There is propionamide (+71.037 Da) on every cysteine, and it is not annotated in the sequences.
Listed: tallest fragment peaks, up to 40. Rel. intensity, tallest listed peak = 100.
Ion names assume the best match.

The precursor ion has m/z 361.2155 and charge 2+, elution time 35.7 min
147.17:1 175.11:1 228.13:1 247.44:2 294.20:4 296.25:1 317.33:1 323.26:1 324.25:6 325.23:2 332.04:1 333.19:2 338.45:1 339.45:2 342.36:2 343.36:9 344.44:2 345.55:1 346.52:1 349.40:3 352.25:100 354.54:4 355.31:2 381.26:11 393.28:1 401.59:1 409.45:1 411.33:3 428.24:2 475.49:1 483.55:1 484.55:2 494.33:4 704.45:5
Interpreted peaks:
294.20 y2
352.25 p-H2O²⁺
381.26 y3
411.33 b5-NH3
428.24 b5
494.33 y4
Best match: GAVISFK [high, 98%]
Chemical formula: C34H56N8O9
Calculated mass: 720.4170 Da
Residues the ladder does not order: G1-V3, F6-K7

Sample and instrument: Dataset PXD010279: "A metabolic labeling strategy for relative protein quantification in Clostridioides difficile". The sample comes from Clostridioides difficile 630. Conditions of this sample: strain: 630Δerm; material: cells; extract: cytosolic protein fraction; medium: brain heart infusion (BHI) complex medium; time: late exponential phase; internal standard: 15N-labelled cells grown on 15N-CDCM. Proteins were proteolysed with trypsin. Recorded with CID fragmentation (instrument: LTQ Orbitrap Velos). Fragments were measured at unit resolution, so match them within 0.5 m/z.